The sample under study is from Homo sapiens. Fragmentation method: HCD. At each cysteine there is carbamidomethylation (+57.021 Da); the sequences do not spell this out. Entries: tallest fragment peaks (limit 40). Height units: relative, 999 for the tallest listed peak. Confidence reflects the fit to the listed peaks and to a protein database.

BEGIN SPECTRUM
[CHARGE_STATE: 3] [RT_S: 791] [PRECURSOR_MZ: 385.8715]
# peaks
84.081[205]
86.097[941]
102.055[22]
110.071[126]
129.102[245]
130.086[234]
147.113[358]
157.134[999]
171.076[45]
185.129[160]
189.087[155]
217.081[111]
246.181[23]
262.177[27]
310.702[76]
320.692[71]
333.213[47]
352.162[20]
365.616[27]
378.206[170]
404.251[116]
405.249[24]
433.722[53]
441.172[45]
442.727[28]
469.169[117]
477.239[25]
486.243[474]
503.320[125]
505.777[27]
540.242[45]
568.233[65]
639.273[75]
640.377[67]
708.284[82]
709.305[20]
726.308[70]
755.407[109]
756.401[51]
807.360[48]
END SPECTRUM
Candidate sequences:
1. AISEDHVASVK 0.99
Mods: none; Molecular formula: C49H82N14O18; Theoretical neutral mass: 1154.5932 Da; Cleavages seen: 9 of 10; From protein: Echinoderm microtubule-associated protein-like 4 (EML4, Q9HC35); Location: 53-63; Species: Homo sapiens; Order not shown by the fragments: A1-I2
Assignments: 147.113 (y1); 246.181 (y2); 333.213 (y3); 404.251 (y4); 503.320 (y5); 640.377 (y6); 320.692 (y6^2); 755.407 (y7); 378.206 (y7^2); 442.727 (y8^2); 486.243 (y9^2); 185.129 (b2); 129.102 (y1-H2O); 130.086 (y1-NH3); 433.722 (y8-H2O^2); 477.239 (y9-H2O^2); 157.134 (a2); 189.087 (internal-SE-CO); 217.081 (internal-SE); 352.162 (internal-DHV); 469.169 (internal-SEDH); 84.081 (imm(K-NH3)); 86.097 (imm(L/I)); 102.055 (imm(E)); 110.071 (imm(H))